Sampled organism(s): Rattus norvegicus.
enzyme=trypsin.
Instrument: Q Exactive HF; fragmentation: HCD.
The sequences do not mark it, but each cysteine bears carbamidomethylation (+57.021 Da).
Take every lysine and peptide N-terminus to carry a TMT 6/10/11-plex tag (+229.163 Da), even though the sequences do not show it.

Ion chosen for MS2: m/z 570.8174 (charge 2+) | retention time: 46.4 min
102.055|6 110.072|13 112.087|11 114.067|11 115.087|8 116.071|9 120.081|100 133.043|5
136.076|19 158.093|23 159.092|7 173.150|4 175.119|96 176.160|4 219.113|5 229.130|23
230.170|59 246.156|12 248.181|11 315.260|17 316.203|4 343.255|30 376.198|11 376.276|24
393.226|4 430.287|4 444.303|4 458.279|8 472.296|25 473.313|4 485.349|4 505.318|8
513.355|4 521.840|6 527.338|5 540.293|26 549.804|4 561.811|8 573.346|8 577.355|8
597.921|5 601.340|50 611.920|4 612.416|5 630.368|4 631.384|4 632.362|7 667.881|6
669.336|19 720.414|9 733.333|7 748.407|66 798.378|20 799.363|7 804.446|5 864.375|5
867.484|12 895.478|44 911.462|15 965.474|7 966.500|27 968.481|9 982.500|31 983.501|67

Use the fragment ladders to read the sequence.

Converting the precursor at m/z 570.8174 (2+) to neutral mass gives 1139.620 Da.

The y-ion series, read from the C-terminus, with a start of 19.018 (water plus a proton):
y1 175.119: +156.101 = R
y2 246.156: +71.037 = A
y3 393.226: +147.070 = F
y4 540.293: +147.067 = F
y5 669.336: +129.043 = E
y6 798.378: +129.042 = E
From the final y ion to the whole peptide (MH+): 342.25 = L/I with the terminal +229.16

b ions, from the N-terminus, starting at a proton (1.007):
b1 343.255: +342.248 = L/I with the terminal +229.16
b2 472.296: +129.041 = E
b3 601.340: +129.044 = E
b4 748.407: +147.067 = F
b5 895.478: +147.071 = F
The gap from the last b ion to the whole peptide (MH+, less water) is 227.14, which corresponds to tentatively A + R, or L/I + N, or Q + V, order unknown

The peptide matched here is LEEFFAR; its mass is calculated as 1139.618 Da. Telling L from I takes more than these masses.

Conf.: very high, 99%
What each peak is: {"immonium E": 102.055, "immonium R-NH3": 112.087, "immonium F": 120.081, "y1-NH3": 158.093, "y1": 175.119, "int(FA)": 219.113, "y2-NH3": 229.130, "intact tag": 230.170, "y2": 246.156, "a1": 315.260, "b1": 343.255, "y3-NH3": 376.198, "y3": 393.226, "a2": 444.303, "b2": 472.296, "y4": 540.293, "prec-H2O 2+": 561.811, "a3": 573.346, "b3": 601.340, "y5": 669.336, "a4": 720.414, "b4": 748.407, "y6": 798.378, "a5": 867.484, "b5": 895.478}